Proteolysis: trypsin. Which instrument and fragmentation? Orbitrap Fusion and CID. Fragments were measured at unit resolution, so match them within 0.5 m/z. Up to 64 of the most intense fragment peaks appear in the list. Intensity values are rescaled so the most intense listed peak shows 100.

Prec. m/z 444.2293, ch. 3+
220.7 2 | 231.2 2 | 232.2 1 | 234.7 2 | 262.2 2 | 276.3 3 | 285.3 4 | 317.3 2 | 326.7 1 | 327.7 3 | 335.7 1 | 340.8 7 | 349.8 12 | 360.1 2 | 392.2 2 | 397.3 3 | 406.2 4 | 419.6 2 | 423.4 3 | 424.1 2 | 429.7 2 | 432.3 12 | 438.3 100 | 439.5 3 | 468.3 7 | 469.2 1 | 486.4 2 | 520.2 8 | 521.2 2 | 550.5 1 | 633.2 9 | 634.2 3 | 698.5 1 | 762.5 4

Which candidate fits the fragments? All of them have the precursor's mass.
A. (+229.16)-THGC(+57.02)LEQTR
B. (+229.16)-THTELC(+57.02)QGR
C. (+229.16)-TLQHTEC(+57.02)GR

Best fit: B

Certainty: 99%
Peak assignments:
285.3,b3^2
340.8,b4-18^2
349.8,b4^2
360.1,y3
397.3,b5-18^2
406.2,b5^2
432.3,y7^2
438.3,precursor-18^3
468.3,b2
469.2,b2 M+1
520.2,y4
521.2,y4 M+1
633.2,y5
634.2,y5 M+1